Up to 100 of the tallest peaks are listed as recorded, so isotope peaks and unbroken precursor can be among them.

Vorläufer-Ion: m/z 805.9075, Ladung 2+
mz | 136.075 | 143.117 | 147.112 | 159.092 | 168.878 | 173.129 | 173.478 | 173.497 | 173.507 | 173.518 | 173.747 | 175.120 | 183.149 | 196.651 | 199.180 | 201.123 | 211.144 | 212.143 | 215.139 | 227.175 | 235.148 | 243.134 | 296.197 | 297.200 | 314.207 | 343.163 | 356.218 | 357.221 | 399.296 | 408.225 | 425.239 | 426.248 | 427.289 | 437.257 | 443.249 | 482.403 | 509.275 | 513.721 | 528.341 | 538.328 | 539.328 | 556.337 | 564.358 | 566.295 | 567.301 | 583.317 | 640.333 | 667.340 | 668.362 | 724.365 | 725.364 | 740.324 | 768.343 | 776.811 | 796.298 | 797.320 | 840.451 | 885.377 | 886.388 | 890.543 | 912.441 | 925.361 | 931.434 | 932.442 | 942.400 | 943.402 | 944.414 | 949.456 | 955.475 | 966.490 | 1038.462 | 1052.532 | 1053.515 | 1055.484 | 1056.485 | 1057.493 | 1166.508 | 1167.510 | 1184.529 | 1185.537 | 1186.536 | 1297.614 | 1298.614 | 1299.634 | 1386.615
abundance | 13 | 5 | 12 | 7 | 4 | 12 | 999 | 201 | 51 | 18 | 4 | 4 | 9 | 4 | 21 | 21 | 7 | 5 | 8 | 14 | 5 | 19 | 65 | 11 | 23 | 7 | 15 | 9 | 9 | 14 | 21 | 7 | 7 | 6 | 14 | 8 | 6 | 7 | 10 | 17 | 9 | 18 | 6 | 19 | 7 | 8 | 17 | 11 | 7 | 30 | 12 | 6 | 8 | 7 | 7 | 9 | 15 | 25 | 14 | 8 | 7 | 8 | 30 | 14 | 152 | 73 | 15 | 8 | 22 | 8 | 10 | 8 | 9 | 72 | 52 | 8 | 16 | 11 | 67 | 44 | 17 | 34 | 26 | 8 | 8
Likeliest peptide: LSLLELGC(cm)GTGTNFK (prob. 0.99)
Modified residues: carboxymethylation on C8; Chemical formula: C70H115N17O24S; Precursor error: -1.1 ppm; Matched intensity: 37%; Cleavages seen: 12 of 14; Order not fixed by the main ion series: L1-S2, N13-F14
Fragment matches:
147.112  y1
173.129  a2
201.123  b2
296.197  b3-18
297.200  b3-18 13C
314.207  b3
356.218  int(LLE)
399.296  a4
408.225  y3
427.289  b4
443.249  int(SLLE)
509.275  y4
528.341  a5
538.328  b5-18
539.328  b5-18 13C
556.337  b5
566.295  y5
567.301  y5 13C
667.340  y6
724.365  y7
725.364  y7 13C
885.377  y8
886.388  y8 13C
925.361  y9-17
942.400  y9
943.402  y9 13C
1038.462  y10-17
1055.484  y10
1056.485  y10 13C
1057.493  y10 13C2
1166.508  y11-18
1167.510  y11-18 13C
1184.529  y11
1185.537  y11 13C
1186.536  y11 13C2
1297.614  y12
1298.614  y12 13C
1299.634  b13-18

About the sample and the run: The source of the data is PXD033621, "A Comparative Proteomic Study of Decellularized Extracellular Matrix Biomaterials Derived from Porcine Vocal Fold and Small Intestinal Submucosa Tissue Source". The material is from Sus scrofa. The sample: material: vocal fold; treatment: native (not decellularized). Cleaved with trypsin. Run on Orbitrap Fusion.